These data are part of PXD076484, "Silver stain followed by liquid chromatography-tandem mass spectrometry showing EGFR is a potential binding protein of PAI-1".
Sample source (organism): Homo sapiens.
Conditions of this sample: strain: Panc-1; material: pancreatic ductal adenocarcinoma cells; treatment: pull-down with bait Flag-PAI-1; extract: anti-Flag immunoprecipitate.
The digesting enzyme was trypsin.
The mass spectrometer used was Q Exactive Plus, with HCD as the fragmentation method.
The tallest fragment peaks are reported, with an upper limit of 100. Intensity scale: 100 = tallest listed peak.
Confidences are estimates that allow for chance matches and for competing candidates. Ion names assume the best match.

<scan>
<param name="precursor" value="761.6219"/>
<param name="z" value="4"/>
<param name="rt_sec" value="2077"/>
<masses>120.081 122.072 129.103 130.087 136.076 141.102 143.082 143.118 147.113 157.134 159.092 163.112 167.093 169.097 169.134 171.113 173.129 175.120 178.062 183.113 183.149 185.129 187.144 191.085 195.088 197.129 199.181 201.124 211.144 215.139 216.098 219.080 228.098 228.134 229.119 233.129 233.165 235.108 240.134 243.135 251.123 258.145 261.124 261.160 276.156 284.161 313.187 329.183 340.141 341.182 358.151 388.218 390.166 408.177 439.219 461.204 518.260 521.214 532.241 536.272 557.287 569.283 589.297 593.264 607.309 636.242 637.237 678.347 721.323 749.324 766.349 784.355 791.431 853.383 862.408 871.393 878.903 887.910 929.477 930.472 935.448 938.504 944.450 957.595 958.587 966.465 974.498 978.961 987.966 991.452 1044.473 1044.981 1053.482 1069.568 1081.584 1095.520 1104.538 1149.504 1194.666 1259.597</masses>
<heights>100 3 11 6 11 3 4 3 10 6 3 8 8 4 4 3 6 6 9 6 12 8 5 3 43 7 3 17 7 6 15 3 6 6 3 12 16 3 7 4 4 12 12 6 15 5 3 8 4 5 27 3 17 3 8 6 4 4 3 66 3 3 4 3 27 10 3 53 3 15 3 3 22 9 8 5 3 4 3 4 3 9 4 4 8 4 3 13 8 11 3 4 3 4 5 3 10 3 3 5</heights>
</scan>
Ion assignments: 147.11 (y1), 276.16 (y2), 439.22 (y3), 536.27 (y4), 607.31 (y5), 678.35 (y6), 791.43 (y7), 938.50 (y8), 195.09 (b2), 358.15 (b3), 521.21 (b4), 636.24 (b5), 749.32 (b6), 862.41 (b7), 991.45 (b8), 1104.54 (b9), 887.91 (b15^2+), 944.45 (b16^2+), 987.97 (b17^2+), 1053.48 (b18^2+), 129.10 (y1-H2O), 130.09 (y1-NH3), 258.15 (y2-H2O), 518.26 (y4-H2O), 589.30 (y5-H2O), 340.14 (b3-H2O), 878.90 (b15-H2O^2+), 935.45 (b16-H2O^2+), 978.96 (b17-H2O^2+), 1044.47 (b18-H2O^2+), 167.09 (a2), 141.10 (internal-AP-CO), 143.08 (internal-AA), 157.13 (internal-IA-CO), 169.10 (internal-AP), 173.13 (internal-LS-CO), 183.11 (internal-LS-H2O), 183.15 (internal-LP-CO), 185.13 (internal-IA), 187.14 (internal-TL-CO), 191.09 (internal-SM-CO), 197.13 (internal-TL-H2O), 201.12 (internal-LS), 211.14 (internal-LP), 215.14 (internal-TL), 219.08 (internal-SM), 229.12 (internal-DI), 233.13 (internal-PY-CO), 233.17 (internal-FI-CO), 240.13 (internal-AAP), 243.14 (internal-LE), 261.12 (internal-PY), 261.16 (internal-FI), 390.17 (internal-PYE), 461.20 (internal-APYE), 120.08 (imm F), 136.08 (imm Y), 1044.98 (b18-H2O^2+ M+1)
Putative peptide: GHYYDILELPYHGDTLSMFIAAPYEK
Confidence: 99%
Molecular formula: C143H203N31O41S
Calculated mass: 3042.4473 Da
Error: +3.7 ppm
Matched intensity: 79%
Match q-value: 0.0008
Protein: Plasminogen activator inhibitor 1 (SERPINE1, P05121)
Position in protein: 241-266
Taxon: Homo sapiens
Termini: one end was not made by the enzyme